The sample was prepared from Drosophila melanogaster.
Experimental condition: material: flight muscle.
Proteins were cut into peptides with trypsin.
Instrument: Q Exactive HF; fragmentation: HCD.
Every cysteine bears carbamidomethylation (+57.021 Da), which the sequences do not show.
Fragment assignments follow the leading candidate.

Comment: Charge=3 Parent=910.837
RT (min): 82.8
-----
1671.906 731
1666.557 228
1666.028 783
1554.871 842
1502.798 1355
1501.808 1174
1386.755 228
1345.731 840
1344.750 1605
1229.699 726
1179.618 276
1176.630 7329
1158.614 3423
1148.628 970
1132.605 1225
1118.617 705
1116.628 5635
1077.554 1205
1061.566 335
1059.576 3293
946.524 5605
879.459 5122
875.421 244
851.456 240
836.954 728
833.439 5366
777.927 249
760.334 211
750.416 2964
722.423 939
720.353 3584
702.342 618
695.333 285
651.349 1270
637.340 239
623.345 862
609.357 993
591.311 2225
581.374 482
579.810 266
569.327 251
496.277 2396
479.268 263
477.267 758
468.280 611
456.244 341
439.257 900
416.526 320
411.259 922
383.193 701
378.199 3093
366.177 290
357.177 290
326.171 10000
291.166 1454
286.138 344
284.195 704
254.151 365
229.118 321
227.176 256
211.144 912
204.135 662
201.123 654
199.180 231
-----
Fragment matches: y2 204.135, y3 291.166, y4 378.199, y5 477.267, y6 591.311, y7 720.353, y8 833.439, y9 946.524, y11 1116.628, y12 1229.699, y13 1344.750, y15 1554.871, y15(2+) 777.927, b6 651.349, b6(2+) 326.171, b7 750.416, b8 879.459, b10 1077.554, b11 1176.630, b12(2+) 637.340, b13 1386.755, b14 1501.808, b16 1671.906, y7-H2O 702.342, b3-H2O 254.151, b4-H2O 383.193, b5-H2O 496.277, b11-H2O 1158.614, b11-H2O(2+) 579.810, b21-H2O(2+) 1118.617, a7 722.423, a11 1148.628, internal II-CO 199.180, internal LS 201.123, internal PI 211.144, internal II 227.176, internal VE 229.118, internal IGI 284.195, internal DIG 286.138, internal IEN 357.177, internal HVE 366.177, internal TVPI 411.259, internal PIDI 439.257, internal IENV 456.244, internal PTVPID 623.345
Call: ALSEIHVEPTVPIDIGIIIENVSSGK - confident, 99%
Modifications: none; Elemental formula: C122H204N30O40; Calculated mass: 2729.4851 Da; Intensity explained: 86%; Backbone bonds with an ion: 18 of 25; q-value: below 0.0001; From protein: Stretchin-Mlck, isoform U (Strn-Mlck, A0A0B4KG35); Location: 2145-2170; Observed mass: 2729.489 Da; Order taken from the database: A1-H6, P9-T10, G25-K26